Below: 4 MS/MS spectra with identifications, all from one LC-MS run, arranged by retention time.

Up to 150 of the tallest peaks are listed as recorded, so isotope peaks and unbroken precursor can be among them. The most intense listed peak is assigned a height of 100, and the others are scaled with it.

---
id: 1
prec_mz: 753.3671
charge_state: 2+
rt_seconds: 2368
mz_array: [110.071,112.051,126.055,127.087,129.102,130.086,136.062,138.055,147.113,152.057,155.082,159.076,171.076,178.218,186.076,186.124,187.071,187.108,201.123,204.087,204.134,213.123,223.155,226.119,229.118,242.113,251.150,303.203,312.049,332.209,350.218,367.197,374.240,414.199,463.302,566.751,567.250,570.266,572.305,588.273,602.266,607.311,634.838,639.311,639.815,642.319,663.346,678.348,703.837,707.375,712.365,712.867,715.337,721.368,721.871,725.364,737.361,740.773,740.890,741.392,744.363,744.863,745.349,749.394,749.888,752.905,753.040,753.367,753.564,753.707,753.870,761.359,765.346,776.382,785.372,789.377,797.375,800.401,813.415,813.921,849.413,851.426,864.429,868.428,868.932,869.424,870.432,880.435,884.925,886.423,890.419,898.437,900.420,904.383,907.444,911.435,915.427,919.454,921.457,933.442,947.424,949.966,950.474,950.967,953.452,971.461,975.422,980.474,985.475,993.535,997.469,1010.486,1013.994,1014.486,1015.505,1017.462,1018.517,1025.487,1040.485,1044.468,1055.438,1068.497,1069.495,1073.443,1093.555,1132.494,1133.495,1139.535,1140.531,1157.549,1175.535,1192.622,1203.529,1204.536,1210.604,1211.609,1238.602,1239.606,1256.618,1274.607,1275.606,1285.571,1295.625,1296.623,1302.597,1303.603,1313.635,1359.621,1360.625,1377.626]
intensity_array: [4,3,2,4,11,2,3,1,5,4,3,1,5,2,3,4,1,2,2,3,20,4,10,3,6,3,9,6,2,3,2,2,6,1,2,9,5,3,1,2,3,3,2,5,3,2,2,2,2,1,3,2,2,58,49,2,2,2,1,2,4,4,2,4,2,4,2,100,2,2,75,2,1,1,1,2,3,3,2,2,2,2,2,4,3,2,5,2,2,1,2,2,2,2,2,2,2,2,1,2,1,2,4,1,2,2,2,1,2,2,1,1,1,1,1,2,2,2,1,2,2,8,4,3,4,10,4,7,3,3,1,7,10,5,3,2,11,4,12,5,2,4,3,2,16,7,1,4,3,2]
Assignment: VEGAREVEM[Oxidation]DAVGK [0.99]
Fragment assignments:
m/z 147.113: y1
m/z 204.134: y2
m/z 303.203: y3
m/z 374.240: y4
m/z 765.346: y7
m/z 639.311: y12^2
m/z 703.837: y13^2
m/z 229.118: b2
m/z 642.319: b6
m/z 741.392: b7
m/z 870.432: b8
m/z 1017.462: b9
m/z 1132.494: b10
m/z 566.751: b10^2
m/z 1203.529: b11
m/z 602.266: b11^2
m/z 1302.597: b12
m/z 1359.621: b13
m/z 129.102: y1-18
m/z 130.086: y1-17
m/z 186.124: y2-18
m/z 187.108: y2-17
m/z 572.305: y6-64
m/z 607.311: y12-64^2
m/z 1068.497: b10-64
m/z 1139.535: b11-64
m/z 1238.602: b12-64
m/z 1285.571: b12-17
m/z 1295.625: b13-64
m/z 201.123: a2
m/z 1175.535: a11
m/z 1274.607: a12
m/z 721.368: p-64^2
m/z 744.363: p-18^2
m/z 753.367: p^2
m/z 567.250: b10^2 iso1
m/z 639.815: y12^2 iso1
m/z 721.871: p-64^2 iso1
m/z 744.863: p-18^2 iso1
m/z 753.870: p^2 iso1
m/z 1069.495: b10-64 iso1
m/z 1133.495: b10 iso1
m/z 1140.531: b11-64 iso1
m/z 1204.536: b11 iso1
m/z 1239.606: b12-64 iso1
m/z 1275.606: a12 iso1
m/z 1296.623: b13-64 iso1
m/z 1303.603: b12 iso1
m/z 1360.625: b13 iso1

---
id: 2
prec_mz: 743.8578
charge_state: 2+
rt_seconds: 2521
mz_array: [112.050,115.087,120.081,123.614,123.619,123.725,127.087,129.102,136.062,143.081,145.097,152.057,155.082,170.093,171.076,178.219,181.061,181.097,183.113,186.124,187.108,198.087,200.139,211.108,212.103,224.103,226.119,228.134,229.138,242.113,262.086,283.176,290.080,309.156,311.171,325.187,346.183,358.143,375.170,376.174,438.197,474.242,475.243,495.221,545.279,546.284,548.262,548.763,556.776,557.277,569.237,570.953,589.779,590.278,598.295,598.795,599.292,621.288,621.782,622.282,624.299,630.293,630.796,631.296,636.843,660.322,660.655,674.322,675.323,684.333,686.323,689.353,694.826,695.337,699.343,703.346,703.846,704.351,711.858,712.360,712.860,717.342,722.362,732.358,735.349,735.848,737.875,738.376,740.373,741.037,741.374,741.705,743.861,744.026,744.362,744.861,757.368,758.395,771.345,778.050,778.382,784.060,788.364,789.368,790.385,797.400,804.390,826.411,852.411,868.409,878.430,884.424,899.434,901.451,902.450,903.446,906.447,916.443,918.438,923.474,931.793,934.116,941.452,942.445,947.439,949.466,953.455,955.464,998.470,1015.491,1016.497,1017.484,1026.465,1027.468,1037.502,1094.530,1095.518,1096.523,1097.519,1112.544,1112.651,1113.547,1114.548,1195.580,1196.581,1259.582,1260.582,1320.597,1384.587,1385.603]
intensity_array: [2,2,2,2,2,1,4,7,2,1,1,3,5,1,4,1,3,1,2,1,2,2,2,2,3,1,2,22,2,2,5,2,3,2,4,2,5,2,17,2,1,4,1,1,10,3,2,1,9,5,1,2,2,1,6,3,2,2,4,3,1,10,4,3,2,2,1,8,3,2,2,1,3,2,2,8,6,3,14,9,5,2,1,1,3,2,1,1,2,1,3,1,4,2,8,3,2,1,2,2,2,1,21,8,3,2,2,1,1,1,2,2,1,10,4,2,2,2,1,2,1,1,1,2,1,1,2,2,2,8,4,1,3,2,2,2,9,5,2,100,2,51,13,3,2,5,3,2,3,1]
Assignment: LNM[Oxidation]PNLNEEQRN-[Amidated] [0.99]
Fragment assignments:
m/z 545.279: y4
m/z 674.322: y5
m/z 788.364: y6
m/z 901.451: y7
m/z 1015.491: y8
m/z 1112.544: y9
m/z 556.776: y9^2
m/z 1259.582: y10
m/z 630.293: y10^2
m/z 228.134: b2
m/z 375.170: b3
m/z 699.343: b6
m/z 771.345: y6-17
m/z 884.424: y7-17
m/z 998.470: y8-17
m/z 1094.530: y9-18
m/z 1095.518: y9-17
m/z 548.262: y9-17^2
m/z 1195.580: y10-64
m/z 598.295: y10-64^2
m/z 621.288: y10-18^2
m/z 621.782: y10-17^2
m/z 211.108: b2-17
m/z 311.171: b3-64
m/z 358.143: b3-17
m/z 569.237: b5-17
m/z 878.430: b8-64
m/z 200.139: a2
m/z 711.858: p-64^2
m/z 735.349: p-17^2
m/z 743.861: p^2
m/z 212.103: int. PN
m/z 262.086: int. NM[Oxidation]
m/z 325.187: int. PNL
m/z 229.138: b2 iso1
m/z 376.174: b3 iso1
m/z 546.284: y4 iso1
m/z 548.763: y9-17^2 iso1
m/z 557.277: y9^2 iso1
m/z 598.795: y10-64^2 iso1
m/z 599.292: y10-64^2 iso2
m/z 622.282: y10-17^2 iso1
m/z 630.796: y10^2 iso1
m/z 631.296: y10^2 iso2
m/z 675.323: y5 iso1
m/z 712.360: p-64^2 iso1
m/z 712.860: p-64^2 iso2
m/z 735.848: p-17^2 iso1
m/z 789.368: y6 iso1
m/z 902.450: y7 iso1
m/z 903.446: y7 iso2
m/z 1016.497: y8 iso1
m/z 1096.523: y9-17 iso1
m/z 1097.519: y9-17 iso2
m/z 1113.547: y9 iso1
m/z 1114.548: y9 iso2
m/z 1196.581: y10-64 iso1
m/z 1260.582: y10 iso1

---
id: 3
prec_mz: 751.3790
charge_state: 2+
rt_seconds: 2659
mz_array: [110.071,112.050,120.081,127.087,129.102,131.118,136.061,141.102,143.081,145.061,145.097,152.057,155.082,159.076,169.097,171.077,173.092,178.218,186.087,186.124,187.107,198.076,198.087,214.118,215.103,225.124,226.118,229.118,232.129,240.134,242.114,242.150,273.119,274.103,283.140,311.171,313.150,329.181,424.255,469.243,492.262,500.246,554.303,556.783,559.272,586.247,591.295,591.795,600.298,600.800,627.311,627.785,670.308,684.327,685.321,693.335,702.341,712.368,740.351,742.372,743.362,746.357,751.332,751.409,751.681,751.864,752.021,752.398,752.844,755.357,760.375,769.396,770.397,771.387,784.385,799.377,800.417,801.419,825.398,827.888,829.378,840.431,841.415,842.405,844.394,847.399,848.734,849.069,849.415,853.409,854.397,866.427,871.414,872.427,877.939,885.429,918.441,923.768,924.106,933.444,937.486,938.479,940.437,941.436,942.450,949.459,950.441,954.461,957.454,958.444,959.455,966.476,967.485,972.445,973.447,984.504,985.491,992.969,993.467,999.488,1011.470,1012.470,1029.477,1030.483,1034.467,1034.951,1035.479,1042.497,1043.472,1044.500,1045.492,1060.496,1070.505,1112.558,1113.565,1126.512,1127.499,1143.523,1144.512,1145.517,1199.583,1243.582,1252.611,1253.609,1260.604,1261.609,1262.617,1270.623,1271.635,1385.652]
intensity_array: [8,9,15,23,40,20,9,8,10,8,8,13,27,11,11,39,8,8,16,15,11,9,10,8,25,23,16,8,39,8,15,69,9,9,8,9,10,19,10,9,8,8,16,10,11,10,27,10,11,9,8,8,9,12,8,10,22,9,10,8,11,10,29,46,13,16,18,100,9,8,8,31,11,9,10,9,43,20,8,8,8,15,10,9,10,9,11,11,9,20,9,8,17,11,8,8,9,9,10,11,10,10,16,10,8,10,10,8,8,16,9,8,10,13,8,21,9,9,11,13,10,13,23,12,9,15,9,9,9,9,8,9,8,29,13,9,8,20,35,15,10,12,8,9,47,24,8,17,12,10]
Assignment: IQSLKDDPSQSANV [0.99]
Fragment assignments:
m/z 232.129: y2
m/z 702.341: y7
m/z 1060.496: y10
m/z 1260.604: y12
m/z 242.150: b2
m/z 329.181: b3
m/z 800.417: b7
m/z 984.504: b9
m/z 1112.558: b10
m/z 556.783: b10^2
m/z 1199.583: b11
m/z 600.298: b11^2
m/z 1270.623: b12
m/z 214.118: y2-18
m/z 215.103: y2-17
m/z 500.246: y5-18
m/z 684.327: y7-18
m/z 685.321: y7-17
m/z 1043.472: y10-17
m/z 1243.582: y12-17
m/z 225.124: b2-17
m/z 311.171: b3-18
m/z 424.255: b4-18
m/z 966.476: b9-18
m/z 967.485: b9-17
m/z 591.295: b11-18^2
m/z 1252.611: b12-18
m/z 1253.609: b12-17
m/z 627.311: b12-17^2
m/z 742.372: p-18^2
m/z 273.119: int. SAN
m/z 313.150: int. PSQ
m/z 591.795: b11-18^2 iso1
m/z 600.800: b11^2 iso1
m/z 801.419: b7 iso1
m/z 1113.565: b10 iso1
m/z 1261.609: y12 iso1
m/z 1262.617: y12 iso2
m/z 1271.635: b12 iso1

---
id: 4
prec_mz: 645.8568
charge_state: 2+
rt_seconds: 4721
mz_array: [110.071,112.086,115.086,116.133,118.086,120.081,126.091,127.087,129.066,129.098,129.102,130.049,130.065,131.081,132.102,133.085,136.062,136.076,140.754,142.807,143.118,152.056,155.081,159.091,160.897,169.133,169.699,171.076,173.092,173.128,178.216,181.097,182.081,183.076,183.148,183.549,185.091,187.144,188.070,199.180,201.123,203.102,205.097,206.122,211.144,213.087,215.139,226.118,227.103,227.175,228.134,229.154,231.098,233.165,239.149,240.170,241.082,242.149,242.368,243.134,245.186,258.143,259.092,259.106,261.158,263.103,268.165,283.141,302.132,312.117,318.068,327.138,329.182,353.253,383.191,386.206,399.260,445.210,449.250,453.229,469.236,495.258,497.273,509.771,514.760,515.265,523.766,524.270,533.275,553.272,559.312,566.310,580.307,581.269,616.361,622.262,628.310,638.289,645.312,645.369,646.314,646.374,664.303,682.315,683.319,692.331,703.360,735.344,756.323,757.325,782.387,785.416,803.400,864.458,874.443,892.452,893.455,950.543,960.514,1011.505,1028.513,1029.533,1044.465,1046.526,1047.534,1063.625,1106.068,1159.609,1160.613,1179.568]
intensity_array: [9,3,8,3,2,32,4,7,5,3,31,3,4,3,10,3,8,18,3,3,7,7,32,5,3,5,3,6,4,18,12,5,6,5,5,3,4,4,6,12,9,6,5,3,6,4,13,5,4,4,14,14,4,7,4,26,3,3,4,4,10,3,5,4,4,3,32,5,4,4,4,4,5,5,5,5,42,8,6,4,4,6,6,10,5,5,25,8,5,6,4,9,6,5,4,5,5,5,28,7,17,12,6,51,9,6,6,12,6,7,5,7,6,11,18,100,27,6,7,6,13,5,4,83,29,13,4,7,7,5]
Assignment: SLQDHTPLPGII [0.99]
Fragment assignments:
m/z 132.102: y1
m/z 245.186: y2
m/z 399.260: y4
m/z 201.123: b2
m/z 329.182: b3
m/z 581.269: b5
m/z 682.315: b6
m/z 892.452: b8
m/z 495.258: b9^2
m/z 1046.526: b10
m/z 523.766: b10^2
m/z 1159.609: b11
m/z 580.307: b11^2
m/z 227.175: y2-18
m/z 664.303: b6-18
m/z 874.443: b8-18
m/z 1028.513: b10-18
m/z 514.760: b10-18^2
m/z 173.128: a2
m/z 553.272: a5
m/z 864.458: a8
m/z 127.087: int. PG-28
m/z 155.081: int. PG
m/z 183.148: int. PL-28
m/z 211.144: int. PL
m/z 242.149: int. LQ
m/z 268.165: int. LPG
m/z 449.250: int. HTPL
m/z 110.071: immonium H
m/z 515.265: b10-18^2 iso1
m/z 524.270: b10^2 iso1
m/z 683.319: b6 iso1
m/z 893.455: b8 iso1
m/z 1047.534: b10 iso1
m/z 1160.613: b11 iso1

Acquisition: The sample was taken from Homo sapiens. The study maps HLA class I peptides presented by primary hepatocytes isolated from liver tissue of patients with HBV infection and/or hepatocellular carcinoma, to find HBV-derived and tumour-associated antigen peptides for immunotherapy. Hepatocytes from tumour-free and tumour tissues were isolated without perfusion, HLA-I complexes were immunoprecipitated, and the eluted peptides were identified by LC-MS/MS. Experimental condition: extract: HLA-I bound peptides (immunoprecipitation). Digestion protocol: none (no protease). Setup: Orbitrap Fusion Lumos, HCD.